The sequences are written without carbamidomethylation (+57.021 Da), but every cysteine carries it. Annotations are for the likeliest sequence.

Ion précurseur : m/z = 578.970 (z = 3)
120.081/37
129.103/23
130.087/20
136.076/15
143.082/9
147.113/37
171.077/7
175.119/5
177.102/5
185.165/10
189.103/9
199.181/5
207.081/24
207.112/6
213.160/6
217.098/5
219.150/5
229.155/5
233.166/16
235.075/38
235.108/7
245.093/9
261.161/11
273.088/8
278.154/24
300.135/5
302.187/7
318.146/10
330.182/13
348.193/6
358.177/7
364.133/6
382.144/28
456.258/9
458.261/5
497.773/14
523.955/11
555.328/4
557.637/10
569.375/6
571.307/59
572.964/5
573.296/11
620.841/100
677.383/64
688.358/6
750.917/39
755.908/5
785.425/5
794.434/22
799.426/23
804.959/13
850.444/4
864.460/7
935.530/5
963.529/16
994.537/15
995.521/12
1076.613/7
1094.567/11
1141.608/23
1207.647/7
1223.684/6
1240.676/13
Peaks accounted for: 120.08 = Imm-F | 129.10 = y1-H2O | 130.09 = y1-NH3 | 147.11 = y1 | 171.08 = b2-CH4SO | 185.17 = internal-IV-CO | 207.08 = a2 | 207.11 = internal-SF-CO | 213.16 = internal-IV | 217.10 = internal-SF-H2O | 233.17 = internal-FI-CO | 235.08 = b2 | 235.11 = internal-SF | 261.16 = internal-FI | 278.15 = y2 | 318.15 = b3-CH4SO | 330.18 = internal-SFI-H2O | 348.19 = internal-SFI | 364.13 = b3-H2O | 382.14 = b3 | 497.77 = y9²⁺ | 557.64 = precursor-CH4SO³⁺ | 571.31 = y10²⁺ | 572.96 = precursor-H2O³⁺ | 573.30 = precursor-NH3³⁺ | 620.84 = y11²⁺ | 677.38 = y12²⁺ | 750.92 = y13²⁺ | 785.43 = y14-H2O²⁺ | 794.43 = y14²⁺ | 994.54 = y9 | 1141.61 = y10 | 1240.68 = y11
Sequences that fit:
1) M(ox)SFIVFSTRGTTLMK (prob. 99%)
Molecular formula: C77H127N19O22S2
Monoisotopic mass: 1733.8844 Da
Share of listed intensity explained: 74%
Protein match: Anthrax toxin receptor 1 (ANTXR1, Q9H6X2)
Protein's organism: Homo sapiens
Observed mass: 1733.888 Da

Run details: Organism of origin: Homo sapiens. Proteolysis: trypsin. Dissociation method: HCD.